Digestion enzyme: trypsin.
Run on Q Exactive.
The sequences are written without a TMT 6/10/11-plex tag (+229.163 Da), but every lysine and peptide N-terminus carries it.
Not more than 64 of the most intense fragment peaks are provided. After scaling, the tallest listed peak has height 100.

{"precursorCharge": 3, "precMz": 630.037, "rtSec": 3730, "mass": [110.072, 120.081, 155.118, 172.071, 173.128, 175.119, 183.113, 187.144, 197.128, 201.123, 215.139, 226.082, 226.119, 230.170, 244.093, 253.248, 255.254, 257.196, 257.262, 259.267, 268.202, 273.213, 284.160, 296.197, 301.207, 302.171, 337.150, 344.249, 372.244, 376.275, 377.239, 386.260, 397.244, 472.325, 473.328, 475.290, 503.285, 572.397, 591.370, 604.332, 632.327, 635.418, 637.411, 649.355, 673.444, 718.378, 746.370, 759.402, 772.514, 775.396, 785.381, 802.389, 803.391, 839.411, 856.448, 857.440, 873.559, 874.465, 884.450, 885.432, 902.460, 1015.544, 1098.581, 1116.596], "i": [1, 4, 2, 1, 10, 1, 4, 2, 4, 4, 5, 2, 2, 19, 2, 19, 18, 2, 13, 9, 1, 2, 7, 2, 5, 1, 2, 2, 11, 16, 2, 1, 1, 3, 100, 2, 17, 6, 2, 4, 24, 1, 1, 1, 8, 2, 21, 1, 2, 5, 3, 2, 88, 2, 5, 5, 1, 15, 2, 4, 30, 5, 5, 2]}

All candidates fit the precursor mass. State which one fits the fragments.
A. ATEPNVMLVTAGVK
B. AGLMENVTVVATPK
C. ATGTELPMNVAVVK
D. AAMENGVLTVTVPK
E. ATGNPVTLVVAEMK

AAMENGVLTVTVPK (D). How many b and y ions match? 2 for A, 3 for B, 2 for C, 15 for D and 2 for E.

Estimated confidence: 99%
Fragment assignments: y2 = 473.328 | b6 = 803.391 | b7 = 902.460 | b4 = 632.327 | b5 = 746.370 | intact tag = 230.170 | b3 = 503.285 | y1 = 376.275 | a7 = 874.465 | b2 = 372.244 | int. TV-CO = 173.128 | y4 = 673.444 | int. TVT-H2O = 284.160 | y3 = 572.397 | b1 = 301.207 | b8 = 1015.544 | a6 = 775.396 | int. LT = 215.139 | b9-H2O = 1098.581 | int. TV = 201.123 | a4 = 604.332 | int. TV-H2O = 183.113 | int. VP = 197.128 | b7-NH3 = 885.432 | b6-H2O = 785.381 | a5 = 718.378 | b9 = 1116.596 | a3 = 475.290 | int. EN-H2O = 226.082 | a2 = 344.249 | a1 = 273.213 | int. LT-CO = 187.144 | int. EN = 244.093 | b7-H2O = 884.450 | y5 = 772.514 | int. TVT = 302.171 | int. NG = 172.071 | int. VTVP = 397.244 | y6 = 873.559